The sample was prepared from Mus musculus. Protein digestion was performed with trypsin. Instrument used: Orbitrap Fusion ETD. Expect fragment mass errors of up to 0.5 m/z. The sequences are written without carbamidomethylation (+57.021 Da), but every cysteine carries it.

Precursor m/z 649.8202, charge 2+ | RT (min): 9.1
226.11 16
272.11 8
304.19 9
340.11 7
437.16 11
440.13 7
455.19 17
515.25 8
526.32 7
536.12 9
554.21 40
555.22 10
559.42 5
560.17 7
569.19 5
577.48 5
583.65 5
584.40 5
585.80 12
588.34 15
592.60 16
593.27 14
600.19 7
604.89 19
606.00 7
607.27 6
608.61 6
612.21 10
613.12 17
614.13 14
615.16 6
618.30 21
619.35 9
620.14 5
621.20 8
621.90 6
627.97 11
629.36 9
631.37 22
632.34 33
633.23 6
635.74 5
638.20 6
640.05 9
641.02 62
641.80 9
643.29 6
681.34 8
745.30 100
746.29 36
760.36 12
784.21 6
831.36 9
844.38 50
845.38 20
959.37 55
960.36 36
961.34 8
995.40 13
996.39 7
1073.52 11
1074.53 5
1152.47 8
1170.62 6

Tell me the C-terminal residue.
Arginine, written R.

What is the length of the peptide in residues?
Number of residues: 12.

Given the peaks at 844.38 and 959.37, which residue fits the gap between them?
A difference of 114.99 is observed; it matches aspartate (D), residue mass 115.03.

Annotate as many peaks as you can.
745.30 -> y6, 641.02 -> prec-H2O++, 959.37 -> y8, 844.38 -> y7, 554.21 -> b6, 960.36 -> y8 isotope, 746.29 -> y6 isotope, 845.38 -> y7 isotope, 455.19 -> b5, 593.27 -> y10++, 995.40 -> b10, 437.16 -> b5-H2O, 555.22 -> b6 isotope, 612.21 -> y11-H2O++, 304.19 -> y2, 621.20 -> y11++, 526.32 -> a6, 996.39 -> b10 isotope, 340.11 -> b4

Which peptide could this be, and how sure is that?
GGPKDVPNTEER
Match probability: 0.99
Not ruled out: n/a

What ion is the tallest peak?
The signal at m/z 745.30 is annotated y6: the last 6 residues (PNTEER), charge 1+.

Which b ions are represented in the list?
b4, b5, b6 and b10.

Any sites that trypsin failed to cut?
It contains 1, located after K4.